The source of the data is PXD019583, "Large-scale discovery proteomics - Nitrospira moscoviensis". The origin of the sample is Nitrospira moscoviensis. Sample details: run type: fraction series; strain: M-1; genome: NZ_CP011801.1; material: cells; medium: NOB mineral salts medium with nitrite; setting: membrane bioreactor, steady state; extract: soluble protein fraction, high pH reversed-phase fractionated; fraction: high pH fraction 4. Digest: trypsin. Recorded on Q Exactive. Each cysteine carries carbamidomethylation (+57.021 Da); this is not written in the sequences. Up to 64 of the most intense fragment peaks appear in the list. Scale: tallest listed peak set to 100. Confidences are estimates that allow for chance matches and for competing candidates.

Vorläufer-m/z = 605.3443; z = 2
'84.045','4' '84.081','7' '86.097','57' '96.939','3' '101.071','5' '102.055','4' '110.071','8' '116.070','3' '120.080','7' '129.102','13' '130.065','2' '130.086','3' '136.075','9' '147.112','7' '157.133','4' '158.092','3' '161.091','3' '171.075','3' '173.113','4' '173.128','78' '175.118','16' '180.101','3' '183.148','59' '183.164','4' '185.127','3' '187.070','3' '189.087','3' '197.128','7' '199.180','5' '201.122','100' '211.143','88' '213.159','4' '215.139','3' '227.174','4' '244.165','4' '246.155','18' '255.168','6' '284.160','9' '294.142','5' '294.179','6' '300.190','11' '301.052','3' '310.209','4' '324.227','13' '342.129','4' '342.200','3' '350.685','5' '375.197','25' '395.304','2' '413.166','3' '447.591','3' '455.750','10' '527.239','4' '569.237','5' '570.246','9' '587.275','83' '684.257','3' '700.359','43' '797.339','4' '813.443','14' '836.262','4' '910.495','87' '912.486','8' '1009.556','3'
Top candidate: SIVPIIPDEAR (confidence 99%)
PTMs: none; Mass error: -2.0 ppm; Matched intensity: 82%; Protein match: Pyruvate dehydrogenase E1 component (pdhA, A0A0K2GIK6); Protein positions: 519-529; Taxon: Nitrospira moscoviensis; Observed mass: 1208.674 Da
Peak assignments: Imm-E-H2O = 84.045, Imm-L/I = 86.097, Imm-E = 102.055, y1-NH3 = 158.092, a2 = 173.128, y1 = 175.118, internal PI-CO = 183.148, internal VP = 197.128, internal II-CO = 199.180, b2 = 201.122, internal PI = 211.143, internal IV = 213.159, internal II = 227.174, y2 = 246.155, y5²⁺ = 294.142, b3 = 300.190, internal IVP = 310.209, internal PII = 324.227, internal PDE = 342.129, y6²⁺ = 350.685, y3 = 375.197, internal PDEA = 413.166, y8²⁺ = 455.750, y5-NH3 = 570.246, y5 = 587.275, y6 = 700.359, y7 = 813.443, y8 = 910.495, y9 = 1009.556